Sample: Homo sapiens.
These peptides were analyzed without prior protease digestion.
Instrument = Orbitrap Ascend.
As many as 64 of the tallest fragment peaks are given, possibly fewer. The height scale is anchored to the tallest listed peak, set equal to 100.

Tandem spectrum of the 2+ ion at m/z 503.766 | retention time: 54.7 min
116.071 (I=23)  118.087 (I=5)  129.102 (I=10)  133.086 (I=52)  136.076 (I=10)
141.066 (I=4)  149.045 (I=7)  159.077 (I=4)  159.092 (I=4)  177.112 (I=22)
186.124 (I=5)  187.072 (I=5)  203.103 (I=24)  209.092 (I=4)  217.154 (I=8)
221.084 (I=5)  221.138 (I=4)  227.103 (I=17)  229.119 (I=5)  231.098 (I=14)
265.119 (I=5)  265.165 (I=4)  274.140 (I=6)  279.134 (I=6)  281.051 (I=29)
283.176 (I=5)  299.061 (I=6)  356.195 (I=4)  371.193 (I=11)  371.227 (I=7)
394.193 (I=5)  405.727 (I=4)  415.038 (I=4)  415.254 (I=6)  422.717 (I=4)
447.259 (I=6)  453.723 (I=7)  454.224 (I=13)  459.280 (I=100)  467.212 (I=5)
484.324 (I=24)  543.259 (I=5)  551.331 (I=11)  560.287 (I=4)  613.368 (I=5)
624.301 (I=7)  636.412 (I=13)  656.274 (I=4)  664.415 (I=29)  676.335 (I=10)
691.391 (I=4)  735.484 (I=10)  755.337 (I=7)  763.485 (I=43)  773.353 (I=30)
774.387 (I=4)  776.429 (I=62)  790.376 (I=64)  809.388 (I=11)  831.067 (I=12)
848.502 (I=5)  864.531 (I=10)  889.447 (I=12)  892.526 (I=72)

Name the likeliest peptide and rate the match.
- TEKSVMNVV (confidence 95%)

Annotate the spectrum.
118.087 y(1) | 203.103 a(2) | 217.154 y(2) | 231.098 b(2) | 676.335 b(6) | 773.353 b(7)-NH3 | 776.429 y(7) | 790.376 b(7) | 889.447 b(8)

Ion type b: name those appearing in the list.
b2, b6, b7 and b8.

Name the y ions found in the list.
y1, y2 and y7.